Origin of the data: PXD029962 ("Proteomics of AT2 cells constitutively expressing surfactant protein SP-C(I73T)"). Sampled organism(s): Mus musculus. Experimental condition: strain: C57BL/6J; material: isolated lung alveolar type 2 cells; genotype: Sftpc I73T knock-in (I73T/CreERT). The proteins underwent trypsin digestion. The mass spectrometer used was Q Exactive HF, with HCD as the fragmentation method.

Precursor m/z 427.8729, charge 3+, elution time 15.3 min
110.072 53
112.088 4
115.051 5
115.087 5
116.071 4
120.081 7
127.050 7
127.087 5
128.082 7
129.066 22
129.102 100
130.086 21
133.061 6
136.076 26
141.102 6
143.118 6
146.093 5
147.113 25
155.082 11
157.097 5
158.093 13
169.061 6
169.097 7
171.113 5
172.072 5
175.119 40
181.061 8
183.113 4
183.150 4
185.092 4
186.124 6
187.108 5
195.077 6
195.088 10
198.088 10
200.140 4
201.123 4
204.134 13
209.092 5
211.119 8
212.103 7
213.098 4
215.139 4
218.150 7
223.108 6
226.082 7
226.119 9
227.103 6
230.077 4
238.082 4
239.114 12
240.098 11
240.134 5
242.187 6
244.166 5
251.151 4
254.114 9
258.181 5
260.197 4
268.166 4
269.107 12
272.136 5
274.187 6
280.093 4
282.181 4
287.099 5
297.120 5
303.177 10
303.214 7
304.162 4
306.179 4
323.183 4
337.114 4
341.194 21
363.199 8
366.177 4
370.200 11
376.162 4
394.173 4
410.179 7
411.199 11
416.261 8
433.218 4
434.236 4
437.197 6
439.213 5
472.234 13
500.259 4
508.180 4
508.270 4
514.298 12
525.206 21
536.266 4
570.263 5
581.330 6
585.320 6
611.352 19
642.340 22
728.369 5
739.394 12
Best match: QQGGGDPGLMHGK
Reliability: high, 99%
Theoretical neutral mass: 1280.5932 Da
Mass error: +2.9 ppm
Explained intensity: 43%
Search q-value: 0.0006
Organism: Mus musculus
Ions assigned: 129.102 [y1-H2O]; 110.072 [immonium H]; 147.113 [y1]; 642.340 [y6]; 341.194 [y3]; 525.206 [b6-H2O]; 130.086 [y1-NH3]; 204.134 [y2]; 472.234 [y4]; 739.394 [y7]; 239.114 [b2-H2O]; 240.098 [b2-NH3]; 370.200 [y7²⁺]; 410.179 [b5-H2O]; 186.124 [y2-H2O]; 585.320 [y5]; 187.108 [y2-NH3]; 439.213 [internal GLMH]; 172.072 [internal GGG]; 297.120 [b3-NH3]; 287.099 [internal GGGD]; 323.183 [y3-H2O]; 536.266 [internal PGLMH]; 268.166 [internal PGL]; 230.077 [internal GGD]